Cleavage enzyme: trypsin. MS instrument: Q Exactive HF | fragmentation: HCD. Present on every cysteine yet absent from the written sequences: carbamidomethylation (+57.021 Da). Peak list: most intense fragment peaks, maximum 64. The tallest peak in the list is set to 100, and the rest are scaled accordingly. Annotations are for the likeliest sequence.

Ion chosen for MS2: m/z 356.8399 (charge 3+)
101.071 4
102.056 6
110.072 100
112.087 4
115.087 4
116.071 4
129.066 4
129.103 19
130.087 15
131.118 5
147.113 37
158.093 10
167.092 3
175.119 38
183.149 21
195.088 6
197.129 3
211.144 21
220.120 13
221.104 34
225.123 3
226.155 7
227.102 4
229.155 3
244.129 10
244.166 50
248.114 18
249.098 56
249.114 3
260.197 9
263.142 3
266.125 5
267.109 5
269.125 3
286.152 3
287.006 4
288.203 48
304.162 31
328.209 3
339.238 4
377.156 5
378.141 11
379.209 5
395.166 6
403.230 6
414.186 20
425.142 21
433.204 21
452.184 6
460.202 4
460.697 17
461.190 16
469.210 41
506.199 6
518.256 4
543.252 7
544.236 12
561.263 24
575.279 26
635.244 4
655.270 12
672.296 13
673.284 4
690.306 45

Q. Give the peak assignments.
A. 175.119 y1, 304.162 y2, 433.204 y3, 561.263 y4, 690.306 y5, 414.186 y6^2+, 379.209 b3, 158.093 y1-17, 286.152 y2-18, 543.252 y4-18, 544.236 y4-17, 672.296 y5-18, 673.284 y5-17, 469.210 y7-18^2+, 225.123 b2-17, 377.156 int QHE-18, 395.166 int QHE, 101.071 imm. Q, 102.056 imm. E, 110.072 imm. H, 112.087 imm. R-17

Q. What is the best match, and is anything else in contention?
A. LQHEQEER [0.99]